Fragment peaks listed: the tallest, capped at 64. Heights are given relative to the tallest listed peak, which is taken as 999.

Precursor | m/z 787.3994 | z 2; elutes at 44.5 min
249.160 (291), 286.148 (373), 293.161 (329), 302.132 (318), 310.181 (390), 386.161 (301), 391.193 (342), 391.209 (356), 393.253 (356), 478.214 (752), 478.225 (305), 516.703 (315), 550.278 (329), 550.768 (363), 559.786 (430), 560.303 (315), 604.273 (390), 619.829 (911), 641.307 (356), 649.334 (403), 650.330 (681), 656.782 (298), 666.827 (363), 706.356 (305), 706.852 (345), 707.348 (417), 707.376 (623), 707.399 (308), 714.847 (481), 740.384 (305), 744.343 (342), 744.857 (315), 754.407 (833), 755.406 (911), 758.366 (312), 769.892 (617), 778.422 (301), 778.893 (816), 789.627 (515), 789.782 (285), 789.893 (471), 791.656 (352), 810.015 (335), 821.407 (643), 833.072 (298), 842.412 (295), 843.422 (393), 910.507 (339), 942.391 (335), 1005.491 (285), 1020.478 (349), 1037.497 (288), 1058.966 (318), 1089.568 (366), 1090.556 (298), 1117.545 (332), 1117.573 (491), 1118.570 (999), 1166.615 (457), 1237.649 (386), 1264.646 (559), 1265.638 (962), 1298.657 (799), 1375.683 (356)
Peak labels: 249.160 -> a2; 391.193 -> b3; 478.225 -> b4; 550.278 -> b9-H2O 2+; 550.768 -> b9-NH3 2+; 649.334 -> y10 2+; 754.407 -> y6; 778.893 -> precursor-NH3 2+; 910.507 -> y7; 1117.573 -> b9; 1264.646 -> b10
Leading candidate: YLNSWRPSLFYK, near certain, 99%
Modified residues: none; Chemical formula: C77H108N18O18; Precursor mass error: -15.7 ppm; Share of listed intensity explained: 18%; Cleavages seen: 7 of 11; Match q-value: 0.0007; Residues the ladder does not order: Y1-L2, P7-L9, Y11-K12

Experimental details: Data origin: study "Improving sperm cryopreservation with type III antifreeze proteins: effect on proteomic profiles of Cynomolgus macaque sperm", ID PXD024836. Recorded for this sample: organism: Macaca fascicularis; material: sperm. Peptides were produced with trypsin as the protease. Which instrument? timsTOF Pro.